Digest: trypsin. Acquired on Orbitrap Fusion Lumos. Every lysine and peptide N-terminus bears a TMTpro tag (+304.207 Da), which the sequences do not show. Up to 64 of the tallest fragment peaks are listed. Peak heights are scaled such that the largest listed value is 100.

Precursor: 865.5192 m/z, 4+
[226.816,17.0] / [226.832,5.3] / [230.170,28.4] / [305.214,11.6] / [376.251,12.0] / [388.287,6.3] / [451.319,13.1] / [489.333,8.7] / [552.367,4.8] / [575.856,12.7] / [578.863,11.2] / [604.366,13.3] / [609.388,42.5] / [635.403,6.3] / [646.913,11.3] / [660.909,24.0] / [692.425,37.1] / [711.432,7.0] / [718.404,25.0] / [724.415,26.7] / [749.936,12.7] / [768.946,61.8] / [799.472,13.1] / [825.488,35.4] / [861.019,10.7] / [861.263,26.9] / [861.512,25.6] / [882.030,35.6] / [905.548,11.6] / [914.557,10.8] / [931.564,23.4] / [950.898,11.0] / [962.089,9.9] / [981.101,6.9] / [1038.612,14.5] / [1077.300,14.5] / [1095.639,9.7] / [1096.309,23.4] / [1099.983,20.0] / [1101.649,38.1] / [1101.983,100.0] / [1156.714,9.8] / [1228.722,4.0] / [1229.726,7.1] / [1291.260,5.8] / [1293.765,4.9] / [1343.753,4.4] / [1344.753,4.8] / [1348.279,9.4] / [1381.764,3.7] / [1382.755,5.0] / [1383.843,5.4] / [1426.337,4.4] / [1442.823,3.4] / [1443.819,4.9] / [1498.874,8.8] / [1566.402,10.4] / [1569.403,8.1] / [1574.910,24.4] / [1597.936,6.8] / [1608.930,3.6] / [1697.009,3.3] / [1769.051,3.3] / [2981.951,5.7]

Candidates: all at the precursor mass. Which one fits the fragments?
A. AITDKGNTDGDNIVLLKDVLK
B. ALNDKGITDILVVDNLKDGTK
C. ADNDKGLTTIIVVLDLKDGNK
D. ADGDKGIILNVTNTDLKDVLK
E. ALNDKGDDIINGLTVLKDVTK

B
The counts of b and y ions that match are 3 for A, 32 for B, 2 for C, 3 for D and 8 for E.

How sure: firm
Assigned peaks: 451.319 y1, 552.367 y2, 609.388 y3, 724.415 y4, 1156.714 y5, 578.863 y5 2+, 635.403 y6 2+, 1383.843 y7, 692.425 y7 2+, 1498.874 y8, 749.936 y8 2+, 1597.936 y9, 799.472 y9 2+, 1697.009 y10, 905.548 y11 2+, 962.089 y12 2+, 914.557 y17 3+, 376.251 b1, 489.333 b2, 718.404 b4, 575.856 b5 2+, 604.366 b6 2+, 660.909 b7 2+, 711.432 b8 2+, 768.946 b9 2+, 825.488 b10 2+, 882.030 b11 2+, 931.564 b12 2+, 981.101 b13 2+, 1038.612 b14 2+, 1095.639 b15 2+, 950.898 b18 3+, 861.019 prec-H2O 4+, 861.263 prec-NH3 4+, 305.214 intact tag, 861.512 prec-NH3 4+ isotope